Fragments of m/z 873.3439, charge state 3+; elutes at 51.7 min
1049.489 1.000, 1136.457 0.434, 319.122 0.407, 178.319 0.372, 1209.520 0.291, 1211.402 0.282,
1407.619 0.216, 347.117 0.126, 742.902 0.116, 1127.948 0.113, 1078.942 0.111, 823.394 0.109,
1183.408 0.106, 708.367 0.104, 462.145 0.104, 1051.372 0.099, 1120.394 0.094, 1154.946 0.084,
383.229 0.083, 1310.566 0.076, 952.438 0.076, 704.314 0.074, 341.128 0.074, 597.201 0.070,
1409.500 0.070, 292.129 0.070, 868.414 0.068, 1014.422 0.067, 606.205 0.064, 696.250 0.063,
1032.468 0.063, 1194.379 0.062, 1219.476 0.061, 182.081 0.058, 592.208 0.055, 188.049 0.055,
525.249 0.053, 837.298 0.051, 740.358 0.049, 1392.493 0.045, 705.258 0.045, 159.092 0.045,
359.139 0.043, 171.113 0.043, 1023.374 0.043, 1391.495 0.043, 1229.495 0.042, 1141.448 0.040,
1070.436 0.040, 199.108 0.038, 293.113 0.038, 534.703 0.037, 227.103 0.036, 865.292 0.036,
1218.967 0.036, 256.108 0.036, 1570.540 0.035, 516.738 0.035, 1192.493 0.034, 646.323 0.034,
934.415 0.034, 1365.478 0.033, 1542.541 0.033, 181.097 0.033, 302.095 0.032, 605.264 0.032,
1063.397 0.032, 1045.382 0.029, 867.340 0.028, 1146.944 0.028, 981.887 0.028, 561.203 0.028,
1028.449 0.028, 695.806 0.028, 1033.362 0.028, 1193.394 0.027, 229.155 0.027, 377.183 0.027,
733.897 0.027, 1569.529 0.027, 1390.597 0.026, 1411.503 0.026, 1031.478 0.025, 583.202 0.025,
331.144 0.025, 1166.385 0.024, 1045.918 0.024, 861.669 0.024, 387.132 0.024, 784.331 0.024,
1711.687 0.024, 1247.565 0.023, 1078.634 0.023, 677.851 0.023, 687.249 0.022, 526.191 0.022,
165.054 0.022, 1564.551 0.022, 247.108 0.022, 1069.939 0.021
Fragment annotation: y1 182.081, y5 708.367, y6 823.394, y7 952.438, y8 1049.489, y8 2+ 525.249, y9 1209.520, y9 2+ 605.264, y10 1310.566, y11 1407.619, y11 2+ 704.314, y12 2+ 784.331, y15 2+ 934.415, y16 2+ 1014.422, y17 2+ 1078.942, y18 2+ 1136.457, y19 2+ 1229.495, b2 347.117, b3 462.145, b8 1051.372, b8 2+ 526.191, b9 1211.402, b9 2+ 606.205, b11 1409.500, b11 2+ 705.258, b12 1569.529, b18 2+ 1154.946, b19 2+ 1218.967, y2-H2O 292.129, y2-NH3 293.113, y8-H2O 1031.478, y8-NH3 1032.468, y8-NH3 2+ 516.738, y9-NH3 1192.493, y11-NH3 1390.597, y11-NH3 2+ 695.806, y17-H2O 2+ 1069.939, y17-NH3 2+ 1070.436, y18-NH3 2+ 1127.948, b8-H2O 1033.362, b9-H2O 1193.394, b9-NH3 1194.379, b9-H2O 2+ 597.201, b11-H2O 1391.495, b11-H2O 2+ 696.250, a2 319.122, a8 1023.374, a9 1183.408, precursor-H2O 3+ 867.340, internal PT-CO 171.113, internal PT-H2O 181.097, internal PT 199.108, internal PE 227.103, internal C[Carbamidomethyl]PT-H2O 341.128, internal C[Carbamidomethyl]PT 359.139, internal C[Carbamidomethyl]PE 387.132, internal PEDRLE 740.358, Imm-W 159.092, b19 2+ iso1 1219.476, b11-H2O iso1 1392.493, b12 iso1 1570.540
Call: C[Carbamidomethyl]WDEC[Carbamidomethyl]RGSC[Carbamidomethyl]PTC[Carbamidomethyl]PEDRLEQY
Conf.: 99%
Modified residues: carbamidomethylation on C1, carbamidomethylation on C5, carbamidomethylation on C9 and carbamidomethylation on C12
Monoisotopic mass: 2617.0090 Da
Mass error: +0.3 ppm
Matched intensity: 76%
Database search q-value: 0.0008
From protein: IgGFc-binding protein (FCGBP, Q9Y6R7)
Protein's organism: Homo sapiens
Order taken from the database: R6-S8, R16-E18

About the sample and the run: Species: Homo sapiens. Recorded for this sample: method: Orbitrap Fusion Lumos, chymotrypsin digest, EThcD. The protease here was chymotrypsin. MS/MS fragmentation: HCD.